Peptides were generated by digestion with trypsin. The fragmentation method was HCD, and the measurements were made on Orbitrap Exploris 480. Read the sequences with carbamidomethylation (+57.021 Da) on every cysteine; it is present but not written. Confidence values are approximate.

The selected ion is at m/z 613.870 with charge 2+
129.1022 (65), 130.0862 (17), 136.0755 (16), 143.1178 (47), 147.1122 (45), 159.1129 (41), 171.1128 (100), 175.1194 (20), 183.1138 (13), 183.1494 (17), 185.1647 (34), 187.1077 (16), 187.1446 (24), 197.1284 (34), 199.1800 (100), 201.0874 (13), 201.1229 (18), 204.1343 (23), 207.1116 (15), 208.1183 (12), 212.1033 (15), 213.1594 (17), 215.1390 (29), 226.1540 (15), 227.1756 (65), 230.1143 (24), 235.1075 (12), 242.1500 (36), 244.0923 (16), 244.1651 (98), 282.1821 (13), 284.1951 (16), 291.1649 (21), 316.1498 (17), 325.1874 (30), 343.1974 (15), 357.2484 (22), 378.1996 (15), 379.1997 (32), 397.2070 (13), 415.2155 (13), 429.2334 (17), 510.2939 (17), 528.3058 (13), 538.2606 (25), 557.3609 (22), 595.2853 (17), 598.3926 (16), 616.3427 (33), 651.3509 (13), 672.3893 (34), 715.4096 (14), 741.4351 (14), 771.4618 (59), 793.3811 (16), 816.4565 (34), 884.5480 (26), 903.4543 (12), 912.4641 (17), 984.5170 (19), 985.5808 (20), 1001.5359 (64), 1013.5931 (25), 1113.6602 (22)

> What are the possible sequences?
LGATLVDVTLPK [99%]

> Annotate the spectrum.
129.1022 y1-H2O, 130.0862 y1-NH3, 143.1178 a2, 147.1122 y1, 171.1128 b2, 212.1033 int. GAT-H2O, 226.1540 y2-H2O, 230.1143 int. GAT, 242.1500 b3, 244.1651 y2, 316.1498 int. DVT, 325.1874 b4-H2O, 343.1974 b4, 357.2484 y3, 415.2155 int. VDVT, 429.2334 int. TLVD, 557.3609 y5, 672.3893 y6, 771.4618 y7, 884.5480 y8, 985.5808 y9, 1113.6602 y11

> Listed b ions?
b2, b3 and b4.

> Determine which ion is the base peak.
m/z 171.1128 represents b2, namely the first 2 residues (LG), charge 1+.

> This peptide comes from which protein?
Glutamyl-tRNA(Gln) amidotransferase subunit A (gatA, Q1LSE1), residues 304 to 315.

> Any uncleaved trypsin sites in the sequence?
No, none.